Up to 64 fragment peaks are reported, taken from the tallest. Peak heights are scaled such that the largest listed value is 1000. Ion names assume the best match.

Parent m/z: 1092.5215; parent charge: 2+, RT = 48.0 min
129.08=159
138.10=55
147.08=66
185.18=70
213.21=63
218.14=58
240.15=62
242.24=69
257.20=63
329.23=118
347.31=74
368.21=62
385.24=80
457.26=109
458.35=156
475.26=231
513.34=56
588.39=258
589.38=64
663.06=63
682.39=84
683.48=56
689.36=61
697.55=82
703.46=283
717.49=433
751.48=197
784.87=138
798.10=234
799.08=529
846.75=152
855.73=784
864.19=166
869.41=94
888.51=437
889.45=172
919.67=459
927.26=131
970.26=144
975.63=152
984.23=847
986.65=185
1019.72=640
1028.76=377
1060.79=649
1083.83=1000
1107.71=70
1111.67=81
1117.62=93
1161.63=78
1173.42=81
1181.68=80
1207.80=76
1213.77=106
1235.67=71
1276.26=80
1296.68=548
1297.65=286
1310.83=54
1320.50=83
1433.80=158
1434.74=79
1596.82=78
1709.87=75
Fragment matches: 129.08: y1-H2O, 147.08: y1, 185.18: a2, 213.21: b2, 218.14: y2, 329.23: y3-H2O, 347.31: y3, 457.26: b4-H2O or y4-H2O, 458.35: y4-NH3 or b4-NH3, 475.26: y4 or b4, 588.39: y5, 589.38: y5 M+1, 663.06: y11++, 717.49: b12++, 751.48: y6, 798.10: y13++, 799.08: b13++, 855.73: y14++ or b14++, 888.51: y7, 889.45: y7 M+1, 919.67: b15++, 984.23: b16++, 986.65: y16++, 1019.72: b17++, 1083.83: precursor-H2O++, 1161.63: y10, 1181.68: b10, 1296.68: b11, 1297.65: b11 M+1, 1433.80: b12, 1434.74: b12 M+1, 1596.82: b13
Ranked matches:
* LVFDDRNYSADHYLQEAK - 0.99
Mods: none | Chemical formula: C97H142N26O32 | Theoretical neutral mass: 2183.0283 Da | Bond coverage: 11 of 17 | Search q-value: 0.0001 | Protein match: AF4/FMR2 family member 4 (AFF4, Q9UHB7) | Position in protein: 906-923 | Protein's organism: Homo sapiens | Neutral mass: 2183.028 Da | Stretches of unproven order: L1-V2, F3-D5, R6-N7, S9-A10, L14-Q15

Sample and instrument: Source organism: Homo sapiens. Experimental condition: strain: HEK293T; material: cells; extract: GFP-Trap immunoprecipitate, on-bead tryptic digest. The digest was prepared with trypsin. MS/MS on Orbitrap Fusion, fragmentation by HCD. Fragment masses are of low resolution, good to about 0.5 m/z.